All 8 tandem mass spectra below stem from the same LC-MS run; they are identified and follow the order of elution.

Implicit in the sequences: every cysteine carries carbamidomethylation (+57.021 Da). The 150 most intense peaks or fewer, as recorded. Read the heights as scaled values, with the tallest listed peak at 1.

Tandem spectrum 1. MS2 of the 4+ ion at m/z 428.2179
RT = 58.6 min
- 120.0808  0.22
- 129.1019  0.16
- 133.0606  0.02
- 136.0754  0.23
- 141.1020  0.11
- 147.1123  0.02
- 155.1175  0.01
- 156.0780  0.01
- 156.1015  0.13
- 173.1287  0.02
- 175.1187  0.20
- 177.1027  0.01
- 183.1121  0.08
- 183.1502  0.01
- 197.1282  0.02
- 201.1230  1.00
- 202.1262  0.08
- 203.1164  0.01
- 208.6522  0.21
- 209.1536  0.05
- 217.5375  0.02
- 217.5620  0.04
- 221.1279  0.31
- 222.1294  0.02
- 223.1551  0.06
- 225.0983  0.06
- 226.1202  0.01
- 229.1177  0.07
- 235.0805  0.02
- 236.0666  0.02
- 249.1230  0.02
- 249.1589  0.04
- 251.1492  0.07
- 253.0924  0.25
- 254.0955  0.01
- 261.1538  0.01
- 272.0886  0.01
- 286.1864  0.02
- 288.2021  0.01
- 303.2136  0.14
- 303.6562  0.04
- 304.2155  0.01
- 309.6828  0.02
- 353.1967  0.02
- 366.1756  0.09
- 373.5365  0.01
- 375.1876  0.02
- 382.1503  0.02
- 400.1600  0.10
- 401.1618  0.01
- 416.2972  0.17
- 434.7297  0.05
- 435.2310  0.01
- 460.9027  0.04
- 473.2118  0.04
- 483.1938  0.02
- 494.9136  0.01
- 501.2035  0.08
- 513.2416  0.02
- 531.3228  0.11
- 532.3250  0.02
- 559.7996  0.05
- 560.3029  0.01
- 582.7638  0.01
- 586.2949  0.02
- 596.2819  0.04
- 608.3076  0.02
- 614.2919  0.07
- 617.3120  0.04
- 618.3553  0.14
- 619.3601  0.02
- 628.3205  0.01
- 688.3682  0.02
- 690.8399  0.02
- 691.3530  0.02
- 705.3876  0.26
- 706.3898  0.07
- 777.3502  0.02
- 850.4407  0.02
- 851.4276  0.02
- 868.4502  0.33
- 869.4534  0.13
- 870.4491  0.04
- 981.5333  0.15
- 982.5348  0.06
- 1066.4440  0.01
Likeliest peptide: DITFDHIYSSDLKR - 0.99
Modified residues: none
Calculated monoisotopic mass: 1708.8420 Da
Identified fragments:
- 120.0808: immonium F
- 136.0754: immonium Y
- 175.1187: y1
- 201.1230: a2
- 202.1262: a2 isotope
- 208.6522: y3 2+
- 209.1536: y3 2+ isotope
- 221.1279: internal TF-CO
- 222.1294: internal TF-CO isotope
- 223.1551: internal HI-CO
- 225.0983: internal DH-CO
- 229.1177: b2
- 249.1230: internal TF
- 251.1492: internal HI
- 253.0924: internal DH
- 254.0955: internal DH isotope
- 286.1864: y2-NH3
- 303.2136: y2
- 304.2155: y2 isotope
- 309.6828: y5 2+
- 353.1967: y6 2+
- 366.1756: internal DHI
- 373.5365: y9 3+
- 400.1600: internal FDH
- 401.1618: internal FDH isotope
- 416.2972: y3
- 434.7297: y7 2+
- 435.2310: y7 2+ isotope
- 460.9027: y11 3+
- 513.2416: internal FDHI
- 531.3228: y4
- 532.3250: y4 isotope
- 559.7996: y9 2+
- 560.3029: y9 2+ isotope
- 608.3076: y10-H2O 2+
- 617.3120: y10 2+
- 618.3553: y5
- 619.3601: y5 isotope
- 705.3876: y6
- 706.3898: y6 isotope
- 850.4407: y7-H2O
- 851.4276: y7-NH3
- 868.4502: y7
- 869.4534: y7 isotope
- 870.4491: y7 2nd isotope
- 981.5333: y8
- 982.5348: y8 isotope

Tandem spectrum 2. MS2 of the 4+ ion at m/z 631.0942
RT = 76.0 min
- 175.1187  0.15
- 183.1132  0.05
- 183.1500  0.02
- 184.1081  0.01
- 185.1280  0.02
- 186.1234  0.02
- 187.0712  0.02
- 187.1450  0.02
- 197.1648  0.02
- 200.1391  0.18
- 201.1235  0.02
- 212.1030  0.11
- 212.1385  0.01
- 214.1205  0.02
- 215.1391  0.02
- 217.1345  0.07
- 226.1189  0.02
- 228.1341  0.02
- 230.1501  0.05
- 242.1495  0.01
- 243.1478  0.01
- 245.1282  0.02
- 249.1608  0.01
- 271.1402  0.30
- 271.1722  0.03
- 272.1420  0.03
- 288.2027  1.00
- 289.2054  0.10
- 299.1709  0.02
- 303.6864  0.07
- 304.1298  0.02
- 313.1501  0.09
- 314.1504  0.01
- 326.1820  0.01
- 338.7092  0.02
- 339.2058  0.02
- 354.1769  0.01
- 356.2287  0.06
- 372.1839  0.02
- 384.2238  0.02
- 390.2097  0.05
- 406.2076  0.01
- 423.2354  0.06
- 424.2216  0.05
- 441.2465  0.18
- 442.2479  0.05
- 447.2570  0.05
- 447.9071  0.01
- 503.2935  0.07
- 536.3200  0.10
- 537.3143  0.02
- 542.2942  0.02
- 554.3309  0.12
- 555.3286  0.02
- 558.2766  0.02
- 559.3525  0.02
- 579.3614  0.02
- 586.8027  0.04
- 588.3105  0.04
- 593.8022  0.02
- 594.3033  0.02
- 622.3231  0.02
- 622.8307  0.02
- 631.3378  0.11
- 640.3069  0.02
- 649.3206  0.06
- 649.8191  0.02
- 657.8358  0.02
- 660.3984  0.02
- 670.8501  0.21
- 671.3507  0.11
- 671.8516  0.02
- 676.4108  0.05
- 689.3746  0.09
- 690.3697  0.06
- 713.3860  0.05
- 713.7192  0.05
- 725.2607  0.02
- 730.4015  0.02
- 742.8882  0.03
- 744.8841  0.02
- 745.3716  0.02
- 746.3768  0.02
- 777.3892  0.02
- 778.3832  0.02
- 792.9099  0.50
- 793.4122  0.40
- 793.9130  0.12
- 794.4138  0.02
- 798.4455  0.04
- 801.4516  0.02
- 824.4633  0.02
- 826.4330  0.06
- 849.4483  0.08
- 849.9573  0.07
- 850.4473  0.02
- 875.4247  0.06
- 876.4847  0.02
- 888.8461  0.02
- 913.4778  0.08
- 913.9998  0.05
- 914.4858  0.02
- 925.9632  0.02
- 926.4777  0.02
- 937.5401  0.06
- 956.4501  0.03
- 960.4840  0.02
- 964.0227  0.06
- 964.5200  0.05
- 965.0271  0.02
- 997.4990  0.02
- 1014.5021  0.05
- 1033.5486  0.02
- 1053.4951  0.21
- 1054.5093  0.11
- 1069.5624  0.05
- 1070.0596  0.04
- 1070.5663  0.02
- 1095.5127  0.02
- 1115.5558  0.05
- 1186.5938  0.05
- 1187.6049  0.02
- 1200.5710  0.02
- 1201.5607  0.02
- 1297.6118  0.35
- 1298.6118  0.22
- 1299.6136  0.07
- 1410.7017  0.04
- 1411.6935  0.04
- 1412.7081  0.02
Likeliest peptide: GVNIPNTKIPFPALAERDNADIR - 0.99
Modified residues: none
Calculated monoisotopic mass: 2520.3449 Da
Identified fragments:
- 175.1187: y1
- 184.1081: internal PN-CO
- 185.1280: internal AL
- 186.1234: internal VN-CO
- 187.0712: internal AD
- 200.1391: internal NI-CO
- 212.1030: internal PN
- 212.1385: internal TK-H2O
- 214.1205: internal VN
- 217.1345: internal PF-CO
- 228.1341: internal NI
- 230.1501: internal TK
- 243.1478: a3
- 245.1282: internal PF
- 271.1402: b3
- 271.1722: y2-NH3
- 272.1420: b3 isotope
- 288.2027: y2
- 289.2054: y2 isotope
- 313.1501: internal PNT
- 314.1504: internal PNT isotope
- 356.2287: a4
- 384.2238: b4
- 441.2465: internal PNTK
- 442.2479: internal PNTK isotope
- 554.3309: internal PNTKI
- 586.8027: y10 2+
- 588.3105: y5
- 622.3231: y11 2+
- 622.8307: y11 2+ isotope
- 670.8501: y12 2+
- 671.3507: y12 2+ isotope
- 671.8516: y12 2+ 2nd isotope
- 713.3860: y19 3+
- 713.7192: y19 3+ isotope
- 792.9099: y14 2+
- 793.4122: y14 2+ isotope
- 793.9130: y14 2+ 2nd isotope
- 794.4138: y14 2+ 3rd isotope
- 824.4633: b8
- 849.4483: y15 2+
- 849.9573: y15 2+ isotope
- 937.5401: b9
- 964.0227: y17 2+
- 964.5200: y17 2+ isotope
- 965.0271: y17 2+ 2nd isotope
- 1069.5624: y19 2+
- 1070.0596: y19 2+ isotope
- 1070.5663: y19 2+ 2nd isotope

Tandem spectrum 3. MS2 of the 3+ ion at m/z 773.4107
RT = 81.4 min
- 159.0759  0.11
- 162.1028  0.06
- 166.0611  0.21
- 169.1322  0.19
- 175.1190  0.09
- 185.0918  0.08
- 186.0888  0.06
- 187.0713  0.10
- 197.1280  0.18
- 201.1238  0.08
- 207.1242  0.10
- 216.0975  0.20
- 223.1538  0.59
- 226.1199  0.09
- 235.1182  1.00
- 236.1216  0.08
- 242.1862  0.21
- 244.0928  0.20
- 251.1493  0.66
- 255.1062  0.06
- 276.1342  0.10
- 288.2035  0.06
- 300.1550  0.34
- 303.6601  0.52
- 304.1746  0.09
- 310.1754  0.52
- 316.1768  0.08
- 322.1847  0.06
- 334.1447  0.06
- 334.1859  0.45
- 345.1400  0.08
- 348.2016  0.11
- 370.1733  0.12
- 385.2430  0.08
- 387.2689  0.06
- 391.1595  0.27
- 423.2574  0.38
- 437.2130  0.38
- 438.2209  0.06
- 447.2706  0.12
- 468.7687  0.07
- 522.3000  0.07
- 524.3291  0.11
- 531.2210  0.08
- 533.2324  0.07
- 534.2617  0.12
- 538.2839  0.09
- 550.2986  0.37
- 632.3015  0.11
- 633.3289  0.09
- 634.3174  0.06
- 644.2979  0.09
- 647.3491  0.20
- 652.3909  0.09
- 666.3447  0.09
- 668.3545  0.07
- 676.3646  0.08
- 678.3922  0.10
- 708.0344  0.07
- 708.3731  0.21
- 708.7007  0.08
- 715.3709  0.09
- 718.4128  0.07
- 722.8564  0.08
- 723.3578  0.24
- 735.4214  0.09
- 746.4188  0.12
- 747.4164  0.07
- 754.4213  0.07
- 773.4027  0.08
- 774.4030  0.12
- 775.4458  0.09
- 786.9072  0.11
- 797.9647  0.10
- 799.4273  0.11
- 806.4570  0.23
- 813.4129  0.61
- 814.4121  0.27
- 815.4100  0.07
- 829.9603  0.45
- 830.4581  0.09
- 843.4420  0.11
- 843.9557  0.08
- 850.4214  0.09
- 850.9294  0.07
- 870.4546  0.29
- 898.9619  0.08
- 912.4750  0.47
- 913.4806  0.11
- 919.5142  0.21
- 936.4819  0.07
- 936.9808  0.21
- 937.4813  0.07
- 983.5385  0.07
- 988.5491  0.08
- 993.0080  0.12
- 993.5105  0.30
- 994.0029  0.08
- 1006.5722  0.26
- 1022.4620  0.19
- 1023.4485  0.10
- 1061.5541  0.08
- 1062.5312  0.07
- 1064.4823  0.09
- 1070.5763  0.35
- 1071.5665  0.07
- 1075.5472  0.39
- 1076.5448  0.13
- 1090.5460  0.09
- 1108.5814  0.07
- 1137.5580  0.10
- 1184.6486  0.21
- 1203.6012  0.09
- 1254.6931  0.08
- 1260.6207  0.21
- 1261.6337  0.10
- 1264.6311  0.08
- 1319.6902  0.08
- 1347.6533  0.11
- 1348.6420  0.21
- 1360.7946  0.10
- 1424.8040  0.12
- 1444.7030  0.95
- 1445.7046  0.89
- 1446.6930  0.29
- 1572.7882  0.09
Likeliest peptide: VPHLADLKPSGQYVFQDLYK - 0.99
Modified residues: none
Calculated monoisotopic mass: 2317.2107 Da
Identified fragments:
- 169.1322: a2
- 197.1280: b2
- 300.1550: internal LAD
- 310.1754: y2
- 316.1768: b3-H2O
- 322.1847: internal HLA
- 334.1859: b3
- 348.2016: internal PHL
- 370.1733: internal PSGQ
- 391.1595: internal FQD
- 423.2574: y3
- 437.2130: internal HLAD
- 447.2706: b4
- 533.2324: internal PSGQY
- 534.2617: internal PHLAD
- 538.2839: y4
- 632.3015: internal PSGQYV
- 633.3289: b6
- 647.3491: internal PHLADL
- 666.3447: y5
- 708.0344: y18 3+
- 722.8564: y12 2+
- 746.4188: b7
- 747.4164: b7 isotope
- 773.4027: precursor 3+
- 786.9072: y13 2+
- 813.4129: y6
- 814.4121: y6 isotope
- 815.4100: y6 2nd isotope
- 843.4420: y14 2+
- 912.4750: y7
- 913.4806: y7 isotope
- 936.4819: y16 2+
- 993.0080: y17 2+
- 1061.5541: y18 2+
- 1075.5472: y8
- 1076.5448: y8 isotope
- 1203.6012: y9
- 1260.6207: y10
- 1261.6337: y10 isotope
- 1347.6533: y11
- 1444.7030: y12
- 1445.7046: y12 isotope
- 1572.7882: y13
Likely co-fragmented peptide: TGGEFGLPHGLAISIAM(ox)QHVIR, charge 3, m/z 774.08; its peaks: b2 159.0759, y1 175.1190, b3 216.0975, y2 288.2035, b4 345.1400, y3 387.2689, y4 524.3291, y5 652.3909, y6 799.4273, y7 870.4546, y8 983.5385, y9 1070.5763, b12 1137.5580, y11 1254.6931, y13 1424.8040

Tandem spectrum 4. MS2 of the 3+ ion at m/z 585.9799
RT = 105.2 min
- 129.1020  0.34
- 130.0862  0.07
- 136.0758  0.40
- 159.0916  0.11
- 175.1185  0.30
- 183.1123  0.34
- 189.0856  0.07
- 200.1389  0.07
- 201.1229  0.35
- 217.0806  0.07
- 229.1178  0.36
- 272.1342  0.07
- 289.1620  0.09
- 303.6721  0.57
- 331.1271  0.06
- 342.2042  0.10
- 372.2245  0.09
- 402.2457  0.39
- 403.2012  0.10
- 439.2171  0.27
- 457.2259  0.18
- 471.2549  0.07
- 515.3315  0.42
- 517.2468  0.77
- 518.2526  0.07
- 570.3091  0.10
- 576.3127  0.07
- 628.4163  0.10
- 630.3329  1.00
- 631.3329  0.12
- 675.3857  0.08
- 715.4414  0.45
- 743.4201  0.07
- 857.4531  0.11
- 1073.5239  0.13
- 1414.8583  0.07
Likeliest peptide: EVLDLISENILNNNR - 0.99
Modified residues: none
Calculated monoisotopic mass: 1754.9163 Da
Identified fragments:
- 175.1185: y1
- 189.0856: internal SE-CO
- 201.1229: a2
- 217.0806: internal SE
- 229.1178: b2
- 272.1342: y2-NH3
- 289.1620: y2
- 342.2042: b3
- 403.2012: y3
- 439.2171: b4-H2O
- 457.2259: b4
- 517.2468: y4
- 518.2526: y4 isotope
- 570.3091: b5
- 630.3329: y5
- 631.3329: y5 isotope
- 743.4201: y6
- 857.4531: y7
- 1073.5239: y9

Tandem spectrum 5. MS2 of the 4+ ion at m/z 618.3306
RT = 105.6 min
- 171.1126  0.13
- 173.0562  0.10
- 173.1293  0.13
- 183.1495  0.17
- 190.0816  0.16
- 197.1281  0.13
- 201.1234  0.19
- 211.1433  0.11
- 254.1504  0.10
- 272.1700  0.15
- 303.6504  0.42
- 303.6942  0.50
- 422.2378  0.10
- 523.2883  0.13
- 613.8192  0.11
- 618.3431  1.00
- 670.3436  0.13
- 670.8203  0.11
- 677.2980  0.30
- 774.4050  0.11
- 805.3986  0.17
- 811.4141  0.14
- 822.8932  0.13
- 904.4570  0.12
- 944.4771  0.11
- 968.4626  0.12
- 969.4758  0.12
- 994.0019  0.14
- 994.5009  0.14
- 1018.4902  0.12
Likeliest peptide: LGLTVVMITHEMQIVKDICNR - 0.90
Modified residues: only the fixed ones
Calculated monoisotopic mass: 2469.2906 Da
Identified fragments:
- 171.1126: b2
- 613.8192: precursor-H2O 4+
- 677.2980: y5
- 805.3986: y6
- 904.4570: y7
- 944.4771: y15 2+
- 994.0019: y16 2+
- 994.5009: y16 2+ isotope

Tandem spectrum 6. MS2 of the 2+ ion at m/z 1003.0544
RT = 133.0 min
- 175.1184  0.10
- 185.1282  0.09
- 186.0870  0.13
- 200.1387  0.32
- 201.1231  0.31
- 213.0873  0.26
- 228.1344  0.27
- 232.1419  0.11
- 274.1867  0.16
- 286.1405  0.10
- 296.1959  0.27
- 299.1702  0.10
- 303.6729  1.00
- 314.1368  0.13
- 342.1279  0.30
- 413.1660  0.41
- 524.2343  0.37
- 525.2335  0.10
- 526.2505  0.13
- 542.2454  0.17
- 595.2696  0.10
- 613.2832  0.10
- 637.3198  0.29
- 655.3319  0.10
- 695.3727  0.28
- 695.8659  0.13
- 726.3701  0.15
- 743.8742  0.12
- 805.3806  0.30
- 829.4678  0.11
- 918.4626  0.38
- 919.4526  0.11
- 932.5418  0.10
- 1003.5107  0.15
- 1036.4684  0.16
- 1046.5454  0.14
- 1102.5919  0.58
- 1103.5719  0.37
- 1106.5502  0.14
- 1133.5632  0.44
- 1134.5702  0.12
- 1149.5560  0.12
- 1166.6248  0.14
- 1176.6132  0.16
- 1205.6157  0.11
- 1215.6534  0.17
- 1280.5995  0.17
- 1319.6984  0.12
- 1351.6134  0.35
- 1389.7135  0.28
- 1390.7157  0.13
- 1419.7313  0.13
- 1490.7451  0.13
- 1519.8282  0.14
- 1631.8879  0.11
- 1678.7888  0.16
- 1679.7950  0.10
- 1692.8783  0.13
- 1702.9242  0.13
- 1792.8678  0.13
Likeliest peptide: LSLPDEAISHLKDVLANLG - 0.90
Modified residues: none
Calculated monoisotopic mass: 2004.0892 Da
Identified fragments:
- 201.1231: b2
- 286.1405: y3-NH3
- 296.1959: b3-H2O
- 637.3198: b6-H2O
- 655.3319: b6
- 726.3701: b7
- 829.4678: y8
- 1166.6248: y11
- 1176.6132: b11
- 1419.7313: b13
- 1631.8879: b15
- 1702.9242: b16
Likely co-fragmented peptide: YRELQDIIAILGMDELSDEEKTLVGR, charge 3, m/z 1002.85; its peaks: y1 175.1184, b6 805.3806, b7 918.4626, y9 1046.5454, y10 1133.5632, y15 1678.7888

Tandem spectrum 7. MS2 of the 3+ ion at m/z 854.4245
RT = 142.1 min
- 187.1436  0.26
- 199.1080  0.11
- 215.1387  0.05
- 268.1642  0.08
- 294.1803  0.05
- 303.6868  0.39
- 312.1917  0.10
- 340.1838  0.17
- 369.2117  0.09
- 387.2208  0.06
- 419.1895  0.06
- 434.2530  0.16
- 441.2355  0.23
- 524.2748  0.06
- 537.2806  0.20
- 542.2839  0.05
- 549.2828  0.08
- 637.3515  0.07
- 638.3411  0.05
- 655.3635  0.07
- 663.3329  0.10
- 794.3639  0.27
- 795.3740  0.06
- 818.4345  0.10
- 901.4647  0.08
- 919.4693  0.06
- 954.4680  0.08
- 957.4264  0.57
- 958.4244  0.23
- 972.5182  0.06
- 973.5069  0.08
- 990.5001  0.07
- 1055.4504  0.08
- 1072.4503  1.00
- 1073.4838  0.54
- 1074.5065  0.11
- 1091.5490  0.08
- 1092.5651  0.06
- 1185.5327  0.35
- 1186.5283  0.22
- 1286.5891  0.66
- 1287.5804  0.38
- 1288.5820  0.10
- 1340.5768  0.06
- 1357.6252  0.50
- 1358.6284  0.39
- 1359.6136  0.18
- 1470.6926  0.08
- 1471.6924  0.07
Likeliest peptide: TPLETIYTATLATIDYMNDMKR - 0.98
Modified residues: none
Calculated monoisotopic mass: 2560.2553 Da
Identified fragments:
- 187.1436: internal TI-CO
- 199.1080: b2
- 215.1387: internal TI
- 294.1803: b3-H2O
- 312.1917: b3
- 340.1838: internal PLE
- 387.2208: internal TATL
- 434.2530: y3
- 441.2355: b4
- 524.2748: b5-H2O
- 542.2839: b5
- 549.2828: y4
- 637.3515: b6-H2O
- 655.3635: b6
- 663.3329: y5
- 794.3639: y6
- 795.3740: y6 isotope
- 818.4345: b7
- 901.4647: b8-H2O
- 919.4693: b8
- 957.4264: y7
- 958.4244: y7 isotope
- 972.5182: b9-H2O
- 990.5001: b9
- 1072.4503: y8
- 1091.5490: b10
- 1185.5327: y9
- 1186.5283: y9 isotope
- 1286.5891: y10
- 1340.5768: y11-NH3
- 1357.6252: y11
- 1358.6284: y11 isotope
- 1470.6926: y12
- 1471.6924: y12 isotope

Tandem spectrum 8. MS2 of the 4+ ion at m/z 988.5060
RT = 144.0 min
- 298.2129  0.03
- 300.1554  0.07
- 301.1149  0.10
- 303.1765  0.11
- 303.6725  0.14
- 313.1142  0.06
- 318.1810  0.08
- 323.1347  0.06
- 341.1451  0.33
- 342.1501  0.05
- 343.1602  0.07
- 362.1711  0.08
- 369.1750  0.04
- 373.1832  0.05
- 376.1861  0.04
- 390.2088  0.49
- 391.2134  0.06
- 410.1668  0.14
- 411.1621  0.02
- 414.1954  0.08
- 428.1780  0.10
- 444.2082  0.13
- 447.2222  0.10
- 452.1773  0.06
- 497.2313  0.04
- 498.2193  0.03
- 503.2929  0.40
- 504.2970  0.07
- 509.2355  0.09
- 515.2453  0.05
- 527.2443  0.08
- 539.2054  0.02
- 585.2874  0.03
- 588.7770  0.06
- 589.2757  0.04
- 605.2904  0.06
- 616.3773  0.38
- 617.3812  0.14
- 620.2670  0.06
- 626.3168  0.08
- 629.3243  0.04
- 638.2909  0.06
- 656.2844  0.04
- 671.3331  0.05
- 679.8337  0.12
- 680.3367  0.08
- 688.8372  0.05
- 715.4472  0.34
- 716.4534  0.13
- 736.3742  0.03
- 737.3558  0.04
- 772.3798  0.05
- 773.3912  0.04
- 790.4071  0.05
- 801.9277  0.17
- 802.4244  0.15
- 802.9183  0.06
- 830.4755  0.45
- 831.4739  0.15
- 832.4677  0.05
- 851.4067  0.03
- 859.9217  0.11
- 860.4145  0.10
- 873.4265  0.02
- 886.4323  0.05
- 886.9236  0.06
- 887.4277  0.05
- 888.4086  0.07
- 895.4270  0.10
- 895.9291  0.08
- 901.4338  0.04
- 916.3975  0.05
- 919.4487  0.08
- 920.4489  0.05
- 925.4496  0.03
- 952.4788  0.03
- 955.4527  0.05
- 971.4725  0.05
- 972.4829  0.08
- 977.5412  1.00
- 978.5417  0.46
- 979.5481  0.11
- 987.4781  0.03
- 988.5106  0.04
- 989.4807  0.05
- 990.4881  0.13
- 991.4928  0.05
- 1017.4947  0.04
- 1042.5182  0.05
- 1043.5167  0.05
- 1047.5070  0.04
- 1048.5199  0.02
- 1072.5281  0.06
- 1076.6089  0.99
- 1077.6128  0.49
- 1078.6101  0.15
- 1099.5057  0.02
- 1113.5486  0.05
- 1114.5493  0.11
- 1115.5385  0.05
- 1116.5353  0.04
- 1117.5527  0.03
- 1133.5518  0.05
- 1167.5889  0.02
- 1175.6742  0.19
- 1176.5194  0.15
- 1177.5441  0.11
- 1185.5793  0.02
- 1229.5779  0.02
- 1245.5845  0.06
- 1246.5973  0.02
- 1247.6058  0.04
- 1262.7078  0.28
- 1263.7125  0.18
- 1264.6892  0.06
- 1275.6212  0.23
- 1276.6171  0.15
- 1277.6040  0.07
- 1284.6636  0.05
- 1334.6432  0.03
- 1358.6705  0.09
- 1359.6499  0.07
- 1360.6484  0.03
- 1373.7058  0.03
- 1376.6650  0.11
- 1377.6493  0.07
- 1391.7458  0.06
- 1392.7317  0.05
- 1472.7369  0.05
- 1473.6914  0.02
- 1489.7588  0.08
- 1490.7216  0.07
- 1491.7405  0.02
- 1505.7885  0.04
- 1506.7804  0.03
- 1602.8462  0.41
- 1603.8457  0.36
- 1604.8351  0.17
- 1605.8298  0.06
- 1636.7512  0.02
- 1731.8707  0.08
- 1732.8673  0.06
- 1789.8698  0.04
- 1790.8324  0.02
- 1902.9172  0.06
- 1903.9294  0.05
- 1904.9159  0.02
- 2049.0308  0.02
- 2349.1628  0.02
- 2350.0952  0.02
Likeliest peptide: LFDQTGKEAGEVTLNDAIFGIEPNESVVFDVIISQR - 0.99
Modified residues: none
Calculated monoisotopic mass: 3949.9949 Da
Identified fragments:
- 300.1554: internal DAI
- 301.1149: internal NDA
- 303.1765: y2
- 318.1810: internal IFG
- 323.1347: internal EPN-H2O
- 341.1451: internal EPN
- 342.1501: internal EPN isotope
- 343.1602: internal LND
- 362.1711: internal VFD
- 373.1832: y3-NH3
- 376.1861: b3
- 390.2088: y3
- 391.2134: y3 isotope
- 414.1954: internal LNDA
- 428.1780: internal PNES
- 444.2082: internal TLND
- 447.2222: internal DAIF
- 503.2929: y4
- 504.2970: y4 isotope
- 527.2443: internal PNESV
- 588.7770: b11 2+
- 589.2757: b11 2+ isotope
- 605.2904: b5
- 616.3773: y5
- 617.3812: y5 isotope
- 626.3168: internal PNESVV
- 679.8337: b13-H2O 2+
- 680.3367: b13-H2O 2+ isotope
- 688.8372: b13 2+
- 715.4472: y6
- 716.4534: y6 isotope
- 736.3742: b14-H2O 2+
- 790.4071: b7
- 801.9277: y14 2+
- 802.4244: y14 2+ isotope
- 830.4755: y7
- 831.4739: y7 isotope
- 851.4067: b16-NH3 2+
- 859.9217: b16 2+
- 886.4323: b17-H2O 2+
- 886.9236: b17-NH3 2+
- 887.4277: b17-NH3 2+ isotope
- 895.4270: b17 2+
- 895.9291: b17 2+ isotope
- 901.4338: b8-H2O
- 919.4487: b8
- 920.4489: b8 isotope
- 972.4829: b9-H2O
- 977.5412: y8
- 978.5417: y8 isotope
- 979.5481: y8 2nd isotope
- 988.5106: precursor 4+
- 990.4881: b9
- 991.4928: b9 isotope
- 1047.5070: b10
- 1076.6089: y9
- 1077.6128: y9 isotope
- 1078.6101: y9 2nd isotope
- 1175.6742: y10
- 1262.7078: y11
- 1263.7125: y11 isotope
- 1275.6212: b12
- 1276.6171: b12 isotope
- 1358.6705: b13-H2O
- 1359.6499: b13-NH3
- 1360.6484: b13-NH3 isotope
- 1376.6650: b13
- 1391.7458: y12
- 1472.7369: b14-NH3
- 1489.7588: b14
- 1505.7885: y13
- 1506.7804: y13 isotope
- 1602.8462: y14
- 1603.8457: y14 isotope
- 1731.8707: y15
- 1732.8673: y15 isotope
- 1789.8698: b17
- 2349.1628: b22

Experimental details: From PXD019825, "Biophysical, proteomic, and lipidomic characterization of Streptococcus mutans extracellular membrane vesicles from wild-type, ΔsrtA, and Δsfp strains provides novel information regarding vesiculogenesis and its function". Derived from Streptococcus mutans serotype C. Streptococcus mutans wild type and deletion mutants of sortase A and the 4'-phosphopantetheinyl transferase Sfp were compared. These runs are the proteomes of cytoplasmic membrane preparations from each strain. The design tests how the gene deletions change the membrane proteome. The sample: material: cytoplasmic membrane; medium: Terleckyj defined medium; genotype: wild type. The enzyme used for digestion was trypsin. The mass spectrometer was Q Exactive HF.